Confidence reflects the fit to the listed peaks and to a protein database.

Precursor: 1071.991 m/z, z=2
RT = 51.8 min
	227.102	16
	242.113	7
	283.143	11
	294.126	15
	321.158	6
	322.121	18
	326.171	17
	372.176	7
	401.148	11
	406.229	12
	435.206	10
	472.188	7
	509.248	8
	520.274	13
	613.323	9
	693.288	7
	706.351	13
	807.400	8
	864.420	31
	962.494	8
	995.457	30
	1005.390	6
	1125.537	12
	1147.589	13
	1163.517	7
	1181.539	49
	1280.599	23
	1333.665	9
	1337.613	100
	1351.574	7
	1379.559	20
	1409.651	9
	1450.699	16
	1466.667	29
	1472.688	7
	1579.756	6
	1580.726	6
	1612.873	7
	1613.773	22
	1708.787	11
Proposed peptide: LGQGC[+71.0371]FGEVWMGTWNGTTK (prob. 70%)
Precursor neutral mass: 2141.967 Da
Matched peaks:
mz,ion
406.229,y4+
520.274,y5+
706.351,y6+
807.400,y7+
864.420,y8+
995.457,y9+
1163.517,y10-H2O+
1181.539,y10+
1280.599,y11+
1409.651,y12+
1466.667,y13+

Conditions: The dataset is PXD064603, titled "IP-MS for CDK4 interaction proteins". Sample species: Homo sapiens. Sample conditions: strain: HEK-293T; material: cells; genotype: Flag empty vector; treatment: anti-Flag immunoprecipitation; time: 48 h after transfection; extract: Flag M2-agarose pull-down, SDS-PAGE. Proteolytic enzyme: trypsin. For these measurements the instrument was Orbitrap Fusion Lumos and fragmentation was done by HCD.